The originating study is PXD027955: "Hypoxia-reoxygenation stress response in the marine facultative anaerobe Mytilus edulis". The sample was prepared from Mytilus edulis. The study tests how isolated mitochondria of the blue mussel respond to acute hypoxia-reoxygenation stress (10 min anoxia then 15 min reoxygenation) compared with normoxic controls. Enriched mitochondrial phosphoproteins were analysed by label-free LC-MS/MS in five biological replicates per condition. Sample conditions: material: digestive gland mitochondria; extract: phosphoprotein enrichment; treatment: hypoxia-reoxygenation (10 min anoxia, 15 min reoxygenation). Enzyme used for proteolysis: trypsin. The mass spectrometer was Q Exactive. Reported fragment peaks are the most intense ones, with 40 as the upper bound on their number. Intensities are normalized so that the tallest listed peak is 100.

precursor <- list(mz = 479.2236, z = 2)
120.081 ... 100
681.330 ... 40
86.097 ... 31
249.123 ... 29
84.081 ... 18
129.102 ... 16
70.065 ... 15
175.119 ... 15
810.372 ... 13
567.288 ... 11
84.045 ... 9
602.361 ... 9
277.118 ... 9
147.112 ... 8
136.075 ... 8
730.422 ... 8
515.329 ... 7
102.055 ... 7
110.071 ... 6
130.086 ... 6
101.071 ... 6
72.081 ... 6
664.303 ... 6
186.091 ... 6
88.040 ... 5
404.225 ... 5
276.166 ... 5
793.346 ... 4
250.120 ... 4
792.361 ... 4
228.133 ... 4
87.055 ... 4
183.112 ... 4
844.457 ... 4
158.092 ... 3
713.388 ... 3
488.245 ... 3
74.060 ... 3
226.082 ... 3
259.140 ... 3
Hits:
#1 FENYQTR | secure
PTMs: none
Elemental formula: C42H60N12O14
Monoisotopic mass: 956.4352 Da
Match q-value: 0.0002
Protein match: ABC-type glutathione-S-conjugate transporter (MEDL_3617, A0A8S3PYI9)
Protein positions: 943-949
Observed mass: 956.433 Da
Ion assignments:
74.060  Imm-T
84.045  Imm-E-H2O
87.055  Imm-N
101.071  Imm-Q
102.055  Imm-E
120.081  Imm-F
136.075  Imm-Y
158.092  y1-NH3+
175.119  y1+
249.123  a2+
259.140  y2-NH3+
276.166  y2+
277.118  b2+
404.225  y3+
567.288  y4+
664.303  y5-NH3+
681.330  y5+
792.361  y6-H2O+
793.346  y6-NH3+
810.372  y6+